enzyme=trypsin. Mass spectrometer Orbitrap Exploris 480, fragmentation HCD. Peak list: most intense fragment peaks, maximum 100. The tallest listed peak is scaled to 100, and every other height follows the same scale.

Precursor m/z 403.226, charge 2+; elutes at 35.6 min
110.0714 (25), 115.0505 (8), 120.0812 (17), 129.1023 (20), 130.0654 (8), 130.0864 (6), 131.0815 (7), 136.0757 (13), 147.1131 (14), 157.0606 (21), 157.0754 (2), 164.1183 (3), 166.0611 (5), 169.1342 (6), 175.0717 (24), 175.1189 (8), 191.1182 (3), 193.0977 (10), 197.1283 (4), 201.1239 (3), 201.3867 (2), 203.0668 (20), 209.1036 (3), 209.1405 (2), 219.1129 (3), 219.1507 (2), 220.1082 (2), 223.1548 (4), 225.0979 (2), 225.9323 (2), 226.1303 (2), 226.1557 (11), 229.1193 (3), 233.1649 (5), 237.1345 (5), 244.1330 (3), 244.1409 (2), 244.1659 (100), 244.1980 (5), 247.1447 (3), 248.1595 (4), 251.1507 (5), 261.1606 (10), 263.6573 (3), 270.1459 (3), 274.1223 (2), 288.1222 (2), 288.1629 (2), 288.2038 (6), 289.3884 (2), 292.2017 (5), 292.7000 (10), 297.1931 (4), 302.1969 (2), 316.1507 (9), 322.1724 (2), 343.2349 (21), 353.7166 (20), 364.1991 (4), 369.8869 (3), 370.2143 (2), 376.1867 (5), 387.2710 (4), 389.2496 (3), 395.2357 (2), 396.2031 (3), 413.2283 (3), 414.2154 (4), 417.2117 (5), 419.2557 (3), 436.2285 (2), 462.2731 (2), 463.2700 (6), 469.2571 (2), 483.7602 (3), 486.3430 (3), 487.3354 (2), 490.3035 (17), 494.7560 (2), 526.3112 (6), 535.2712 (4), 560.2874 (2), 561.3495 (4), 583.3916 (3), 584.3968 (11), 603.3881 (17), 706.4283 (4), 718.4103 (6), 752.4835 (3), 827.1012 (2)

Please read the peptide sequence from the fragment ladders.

The precursor appears at m/z 403.226 with charge 2+; its neutral mass is 804.437 Da.

y ladder, starting at 19.018 for water plus a proton, read from the C-terminus:
y1 147.1131: +128.0953 = K
y2 244.1659: +97.0528 = P
y3 343.2349: +99.0690 = V
y4 490.3035: +147.0686 = F
y5 603.3881: +113.0846 = L/I
y6 718.4103: +115.0222 = D
Mass difference, last y ion to MH+: 87.03 = S

For the b series, read from the N-terminus and start from a proton (1.007):
b2 203.0668: +202.0595 = a gap consistent with A + M, or D + S
b3 316.1507: +113.0839 = L/I

matched_peptide = SDLFVPK; calculated_mass = 804.438 Da. Telling L from I takes more than these masses.

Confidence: confident
Peak annotations: 120.0812: Imm-F; 129.1023: y1-H2O; 130.0864: y1-NH3; 147.1131: y1; 175.0717: a2; 203.0668: b2; 226.1557: y2-H2O; 244.1659: y2; 302.1969: y5²⁺; 316.1507: b3; 343.2349: y3; 376.1867: internal-DLF; 490.3035: y4; 603.3881: y5; 718.4103: y6